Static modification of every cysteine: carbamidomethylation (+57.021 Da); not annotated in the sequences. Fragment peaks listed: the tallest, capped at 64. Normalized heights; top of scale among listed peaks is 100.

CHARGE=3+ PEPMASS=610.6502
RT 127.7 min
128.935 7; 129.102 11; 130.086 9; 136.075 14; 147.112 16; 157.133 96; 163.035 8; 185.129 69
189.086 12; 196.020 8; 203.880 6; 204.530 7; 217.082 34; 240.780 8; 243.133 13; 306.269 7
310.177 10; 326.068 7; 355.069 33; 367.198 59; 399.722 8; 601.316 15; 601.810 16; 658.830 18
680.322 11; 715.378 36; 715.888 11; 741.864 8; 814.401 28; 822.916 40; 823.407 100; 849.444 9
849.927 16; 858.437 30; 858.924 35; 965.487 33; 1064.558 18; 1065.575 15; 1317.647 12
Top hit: LASELDHVQEVLEGYK (fairly confident)
PTMs: none | Formula: C81H128N20O28 | Calculated monoisotopic mass: 1828.9207 Da | Matched intensity: 73% | Bond coverage: 10 of 15 | Stretches of unproven order: S3-E4, Q9-E13
Interpreted peaks: {"129.102": "y(1)-H2O", "130.086": "y(1)-NH3", "136.075": "imm(Y)", "147.112": "y(1)", "157.133": "a(2)", "185.129": "b(2)", "189.086": "int SE-CO", "217.082": "int SE", "243.133": "int EL", "310.177": "y(2)", "367.198": "y(3)", "601.316": "y(10) 2+", "658.830": "y(11) 2+", "715.378": "y(12) 2+", "814.401": "y(14)-H2O 2+", "823.407": "y(14) 2+", "849.927": "y(15)-H2O 2+", "858.924": "y(15) 2+", "965.487": "y(8)", "1064.558": "y(9)", "1317.647": "b(12)-NH3"}

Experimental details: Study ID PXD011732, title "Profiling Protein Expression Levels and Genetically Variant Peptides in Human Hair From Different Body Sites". The biological material was derived from Homo sapiens. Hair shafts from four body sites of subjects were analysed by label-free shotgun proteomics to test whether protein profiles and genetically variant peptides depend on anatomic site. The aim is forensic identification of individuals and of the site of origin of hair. Peptides were generated by digestion with trypsin. Spectra from Q Exactive, fragmentation method HCD.